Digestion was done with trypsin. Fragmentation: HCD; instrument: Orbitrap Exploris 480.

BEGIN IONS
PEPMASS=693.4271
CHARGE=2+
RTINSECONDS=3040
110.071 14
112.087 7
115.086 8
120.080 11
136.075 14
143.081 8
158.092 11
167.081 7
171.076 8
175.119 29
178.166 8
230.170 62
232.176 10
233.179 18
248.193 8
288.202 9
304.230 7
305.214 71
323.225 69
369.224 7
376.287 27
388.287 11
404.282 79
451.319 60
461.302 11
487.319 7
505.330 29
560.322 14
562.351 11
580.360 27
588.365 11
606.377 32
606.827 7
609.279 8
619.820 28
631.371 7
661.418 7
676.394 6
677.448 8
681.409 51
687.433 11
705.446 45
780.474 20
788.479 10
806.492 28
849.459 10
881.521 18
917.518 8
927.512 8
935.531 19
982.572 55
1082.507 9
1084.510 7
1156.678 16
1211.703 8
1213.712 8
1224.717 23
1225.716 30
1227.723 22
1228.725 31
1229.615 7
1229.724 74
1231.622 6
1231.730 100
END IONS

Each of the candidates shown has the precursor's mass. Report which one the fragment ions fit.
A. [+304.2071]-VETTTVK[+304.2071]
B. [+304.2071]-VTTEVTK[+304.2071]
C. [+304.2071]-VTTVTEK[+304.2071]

C
The matched b and y ions number 4 for A, 8 for B and 12 for C.

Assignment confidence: almost certain
Identified fragments:
- b1, 404.282
- intact tag, 305.214
- y1, 451.319
- y6, 982.572
- y3, 681.409
- b4, 705.446
- b3, 606.377
- b2, 505.330
- b5, 806.492
- a1, 376.287
- y2, 580.360
- y4, 780.474
- b6, 935.531
- y5, 881.521
- b3-18, 588.365
- y2-18, 562.351
- b4-18, 687.433
- b5-18, 788.479
- a4, 677.448
- b6-18, 917.518
- b2-18, 487.319